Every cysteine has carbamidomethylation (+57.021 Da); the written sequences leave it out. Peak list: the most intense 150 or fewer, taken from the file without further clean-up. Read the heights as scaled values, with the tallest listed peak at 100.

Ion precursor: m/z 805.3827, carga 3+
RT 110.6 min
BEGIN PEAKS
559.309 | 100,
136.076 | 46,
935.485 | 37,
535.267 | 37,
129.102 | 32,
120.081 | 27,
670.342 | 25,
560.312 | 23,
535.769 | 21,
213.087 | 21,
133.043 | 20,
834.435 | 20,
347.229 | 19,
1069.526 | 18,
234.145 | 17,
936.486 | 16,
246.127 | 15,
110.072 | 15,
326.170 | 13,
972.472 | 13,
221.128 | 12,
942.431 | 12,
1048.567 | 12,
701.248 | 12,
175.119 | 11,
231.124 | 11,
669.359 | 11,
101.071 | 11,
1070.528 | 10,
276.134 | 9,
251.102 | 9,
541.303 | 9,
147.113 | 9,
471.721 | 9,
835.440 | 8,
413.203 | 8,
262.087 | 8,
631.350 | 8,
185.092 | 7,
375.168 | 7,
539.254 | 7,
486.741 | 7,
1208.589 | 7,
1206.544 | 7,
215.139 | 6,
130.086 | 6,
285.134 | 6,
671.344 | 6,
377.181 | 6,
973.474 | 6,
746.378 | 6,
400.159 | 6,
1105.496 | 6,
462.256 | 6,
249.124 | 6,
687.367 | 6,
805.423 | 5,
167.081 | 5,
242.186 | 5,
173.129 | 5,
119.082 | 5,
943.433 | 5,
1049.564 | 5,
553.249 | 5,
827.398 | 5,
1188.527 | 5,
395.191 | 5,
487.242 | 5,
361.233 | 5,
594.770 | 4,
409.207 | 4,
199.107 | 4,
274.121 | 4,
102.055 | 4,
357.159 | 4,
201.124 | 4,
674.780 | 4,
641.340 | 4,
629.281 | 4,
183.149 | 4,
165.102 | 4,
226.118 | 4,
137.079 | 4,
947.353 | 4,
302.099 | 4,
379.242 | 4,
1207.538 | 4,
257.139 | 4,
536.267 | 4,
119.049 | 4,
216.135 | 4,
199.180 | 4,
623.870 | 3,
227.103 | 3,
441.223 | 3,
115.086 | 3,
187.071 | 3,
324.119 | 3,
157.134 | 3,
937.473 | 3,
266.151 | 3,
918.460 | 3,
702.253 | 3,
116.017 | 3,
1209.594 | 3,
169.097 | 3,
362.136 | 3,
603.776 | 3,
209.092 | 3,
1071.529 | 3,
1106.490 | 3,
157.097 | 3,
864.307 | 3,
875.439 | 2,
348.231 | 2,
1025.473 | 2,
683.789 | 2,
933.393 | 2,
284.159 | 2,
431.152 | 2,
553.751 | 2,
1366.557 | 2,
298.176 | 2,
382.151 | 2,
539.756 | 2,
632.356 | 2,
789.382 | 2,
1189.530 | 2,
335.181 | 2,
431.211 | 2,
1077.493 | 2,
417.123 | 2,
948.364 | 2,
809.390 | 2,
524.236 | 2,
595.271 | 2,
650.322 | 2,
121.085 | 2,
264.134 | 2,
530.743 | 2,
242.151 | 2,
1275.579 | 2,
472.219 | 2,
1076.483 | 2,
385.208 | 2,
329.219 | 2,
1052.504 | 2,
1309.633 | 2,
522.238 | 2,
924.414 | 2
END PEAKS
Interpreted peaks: immonium Q at 101.071; immonium E at 102.055; immonium H at 110.072; immonium F at 120.081; immonium F+i at 121.085; y1-H2O at 129.102; y1-NH3 at 130.086; immonium C(cam) at 133.043; immonium Y at 136.076; immonium Y+i at 137.079; y1 at 147.113; internal LS-CO at 173.129; internal PD-CO at 185.092; internal GE at 187.071; internal LS at 201.124; internal PD at 213.087; internal IT at 215.139; y2-H2O at 216.135; internal TF-CO at 221.128; internal QP at 226.118; y2 at 234.145; b2 at 242.186; internal CI-CO at 246.127; internal TF at 249.124; internal HF-CO at 257.139; internal TC at 262.087; internal CI at 274.121; internal FQ at 276.134; internal HF at 285.134; internal DGE at 302.099; internal PDL at 326.170; y3-H2O at 329.219; y6-H2O²⁺ at 335.181; y3 at 347.229; y3+i at 348.231; internal TCI-H2O at 357.159; b3-H2O at 361.233; internal TCI at 375.168; internal TFQ at 377.181; b3 at 379.242; internal HFD at 400.159; y7-NH3²⁺ at 409.207; internal PDLS at 413.203; internal DGED at 417.123; y4 at 462.256; b8²⁺ at 471.721; b8²⁺+i at 472.219; internal CITF at 522.238; y5-H2O at 541.303; b9²⁺ at 553.249; b9²⁺+i at 553.751; y5 at 559.309; y5+i at 560.312; b10-H2O²⁺ at 594.770; b10-H2O²⁺+i at 595.271; b10²⁺ at 603.776; b5 at 641.340; y6-H2O at 669.359; y6-NH3 at 670.342; y6-NH3+i at 671.344; b11-H2O²⁺ at 674.780; b11²⁺ at 683.789; y6 at 687.367; b7-H2O at 809.390; b7 at 827.398; y7 at 834.435; y7+i at 835.440; y8-NH3 at 918.460; b8-H2O at 924.414; y8 at 935.485; y8+i at 936.486; b8 at 942.431; b8+i at 943.433; y9 at 1048.567; y9+i at 1049.564; a9 at 1077.493; b9 at 1105.496; b9+i at 1106.490; b10-H2O at 1188.527; b10-H2O+i at 1189.530; b10 at 1206.544; b10+i at 1207.538; y10 at 1208.589; y10+i at 1209.594
Candidates, best first:
1) IKHFDGEDYTCITFQPDLSK (confidence 0.99)
PTMs: only the fixed ones; Precursor mass error: +0.1 ppm; Bond coverage: 16 of 19; From protein: DNA topoisomerase 2-beta (TOP2B, Q02880); Residues: 227-246; Taxon: Homo sapiens

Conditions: Sample origin: Homo sapiens. Experimental condition: strain: primary human umbilical vein endothelial cells (HUVEC); material: cells; extract: nuclear protein fraction; treatment: untreated control; method: Q Exactive, data-dependent label-free. Proteolysis was carried out with trypsin. Fragmentation method: HCD.